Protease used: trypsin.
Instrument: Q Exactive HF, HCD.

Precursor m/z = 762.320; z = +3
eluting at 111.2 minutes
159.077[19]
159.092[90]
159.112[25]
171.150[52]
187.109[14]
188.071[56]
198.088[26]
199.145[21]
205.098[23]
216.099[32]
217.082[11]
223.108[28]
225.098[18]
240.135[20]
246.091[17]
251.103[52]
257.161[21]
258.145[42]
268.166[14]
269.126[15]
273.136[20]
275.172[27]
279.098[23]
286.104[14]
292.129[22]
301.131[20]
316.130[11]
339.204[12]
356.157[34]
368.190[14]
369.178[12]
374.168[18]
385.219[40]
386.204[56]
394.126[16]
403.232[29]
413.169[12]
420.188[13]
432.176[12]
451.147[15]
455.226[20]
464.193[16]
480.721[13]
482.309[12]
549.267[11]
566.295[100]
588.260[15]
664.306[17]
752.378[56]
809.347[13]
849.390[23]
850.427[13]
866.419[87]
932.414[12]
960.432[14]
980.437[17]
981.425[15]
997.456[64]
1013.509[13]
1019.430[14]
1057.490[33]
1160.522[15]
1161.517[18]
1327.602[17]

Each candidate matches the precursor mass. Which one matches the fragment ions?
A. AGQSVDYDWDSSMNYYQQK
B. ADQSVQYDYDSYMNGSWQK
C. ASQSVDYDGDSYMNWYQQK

C, peptide ASQSVDYDGDSYMNWYQQK. Ion types: b and y; matched: 3 for A, 1 for B and 10 for C.

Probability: 0.99
What each peak is: 566.295 is y4; 159.092 is Imm-W; 866.419 is y6; 997.456 is y7; 752.378 is y5; 386.204 is y3-NH3; 251.103 is internal SY; 258.145 is y2-NH3; 385.219 is y3-H2O; 356.157 is b4-H2O; 216.099 is internal SQ; 403.232 is y3; 223.108 is internal SY-CO; 275.172 is y2; 198.088 is internal SQ-H2O; 159.112 is internal SV-CO; 279.098 is internal DY; 849.390 is y6-NH3; 292.129 is internal YQ; 257.161 is y2-H2O; 455.226 is b5-H2O; 273.136 is internal NW-CO; 301.131 is internal NW; 159.077 is b2; 374.168 is b4; 1161.517 is y8 isotope; 246.091 is internal MN; 980.437 is y7-NH3; 464.193 is internal NWY; 394.126 is internal DYD; 269.126 is b3-H2O; 588.260 is b6; 1160.522 is y8; 451.147 is internal DYDG; 187.109 is internal SV; 420.188 is internal YQQ; 549.267 is y4-NH3